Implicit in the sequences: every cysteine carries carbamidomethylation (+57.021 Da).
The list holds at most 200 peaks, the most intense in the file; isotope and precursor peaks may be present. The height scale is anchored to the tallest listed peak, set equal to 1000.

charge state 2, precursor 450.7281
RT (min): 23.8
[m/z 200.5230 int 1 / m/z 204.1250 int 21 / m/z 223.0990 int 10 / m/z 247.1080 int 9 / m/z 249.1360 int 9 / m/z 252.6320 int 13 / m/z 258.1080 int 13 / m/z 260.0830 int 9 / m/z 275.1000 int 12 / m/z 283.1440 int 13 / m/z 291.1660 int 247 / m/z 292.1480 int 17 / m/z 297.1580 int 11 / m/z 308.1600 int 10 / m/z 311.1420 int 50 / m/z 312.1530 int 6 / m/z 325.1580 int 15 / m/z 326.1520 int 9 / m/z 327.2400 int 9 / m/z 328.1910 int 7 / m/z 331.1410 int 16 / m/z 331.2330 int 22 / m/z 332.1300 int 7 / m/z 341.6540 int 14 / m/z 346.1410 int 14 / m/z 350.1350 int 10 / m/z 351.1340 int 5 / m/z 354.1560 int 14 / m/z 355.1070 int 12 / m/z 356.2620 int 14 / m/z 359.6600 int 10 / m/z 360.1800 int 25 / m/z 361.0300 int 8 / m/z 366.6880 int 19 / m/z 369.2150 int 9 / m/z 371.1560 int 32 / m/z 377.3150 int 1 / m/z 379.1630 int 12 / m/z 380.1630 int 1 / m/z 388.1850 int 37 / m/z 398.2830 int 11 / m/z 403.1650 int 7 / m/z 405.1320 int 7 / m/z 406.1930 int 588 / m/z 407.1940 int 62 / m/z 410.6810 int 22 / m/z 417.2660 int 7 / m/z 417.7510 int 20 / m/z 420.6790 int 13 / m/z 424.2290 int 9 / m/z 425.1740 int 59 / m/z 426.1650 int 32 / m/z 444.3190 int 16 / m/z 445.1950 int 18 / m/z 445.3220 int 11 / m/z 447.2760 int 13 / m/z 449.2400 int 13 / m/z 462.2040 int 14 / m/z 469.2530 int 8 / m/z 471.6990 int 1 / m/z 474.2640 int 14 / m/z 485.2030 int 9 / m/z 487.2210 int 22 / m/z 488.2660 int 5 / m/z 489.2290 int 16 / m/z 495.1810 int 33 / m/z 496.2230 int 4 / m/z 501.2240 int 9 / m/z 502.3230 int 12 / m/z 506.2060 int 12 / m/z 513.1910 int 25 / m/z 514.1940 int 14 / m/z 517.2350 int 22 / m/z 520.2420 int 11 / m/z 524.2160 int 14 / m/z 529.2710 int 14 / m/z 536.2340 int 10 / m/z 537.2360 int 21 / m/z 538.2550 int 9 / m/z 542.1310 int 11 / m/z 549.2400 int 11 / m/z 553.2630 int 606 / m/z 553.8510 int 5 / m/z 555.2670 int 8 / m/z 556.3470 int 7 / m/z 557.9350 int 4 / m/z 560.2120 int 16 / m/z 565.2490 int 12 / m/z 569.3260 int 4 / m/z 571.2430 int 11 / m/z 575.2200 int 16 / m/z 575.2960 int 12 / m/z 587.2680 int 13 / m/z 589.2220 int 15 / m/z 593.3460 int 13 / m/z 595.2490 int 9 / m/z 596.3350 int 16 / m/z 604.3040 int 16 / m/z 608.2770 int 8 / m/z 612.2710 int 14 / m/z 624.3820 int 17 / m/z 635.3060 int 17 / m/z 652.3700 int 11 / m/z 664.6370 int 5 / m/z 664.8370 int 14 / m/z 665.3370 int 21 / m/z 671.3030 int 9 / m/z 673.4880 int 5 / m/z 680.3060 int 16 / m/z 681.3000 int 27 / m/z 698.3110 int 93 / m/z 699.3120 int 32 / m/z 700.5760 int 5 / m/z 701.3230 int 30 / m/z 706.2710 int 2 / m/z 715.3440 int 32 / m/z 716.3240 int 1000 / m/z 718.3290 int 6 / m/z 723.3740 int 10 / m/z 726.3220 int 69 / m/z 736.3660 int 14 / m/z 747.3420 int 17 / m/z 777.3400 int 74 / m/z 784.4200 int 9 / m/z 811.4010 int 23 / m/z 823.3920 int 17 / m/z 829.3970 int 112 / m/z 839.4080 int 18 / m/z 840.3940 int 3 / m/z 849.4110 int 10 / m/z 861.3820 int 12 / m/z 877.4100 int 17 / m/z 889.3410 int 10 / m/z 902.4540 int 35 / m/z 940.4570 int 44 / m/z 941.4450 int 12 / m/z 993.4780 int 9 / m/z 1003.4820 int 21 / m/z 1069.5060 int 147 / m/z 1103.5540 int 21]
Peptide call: AIYFN[+0.9840]SGK
Match confidence: very strong, 99%
PTMs: deamidation on N5
Molecular formula: C42H61N9O13
Theoretical neutral mass: 899.4389 Da
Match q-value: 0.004
Measured neutral mass: 899.442 Da
Stretches of unproven order: A1-I2, S6-K8
Ion assignments:
| m/z | ion |
|---|---|
| 291.1660 | y3 |
| 350.1350 | int. FN[+0.9840]S |
| 388.1850 | y4-H2O |
| 406.1930 | y4 |
| 407.1940 | y4+i |
| 426.1650 | int. YFN[+0.9840] |
| 536.2340 | y5-NH3 |
| 553.2630 | y5 |
| 698.3110 | y6-H2O |
| 699.3120 | y6-H2O+i |
| 716.3240 | y6 |
| 811.4010 | y7-H2O |

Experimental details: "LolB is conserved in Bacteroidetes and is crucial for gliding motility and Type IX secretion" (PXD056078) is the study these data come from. Species sampled: Flavobacterium johnsoniae. Protease: trypsin. Analysis was carried out on timsTOF Pro.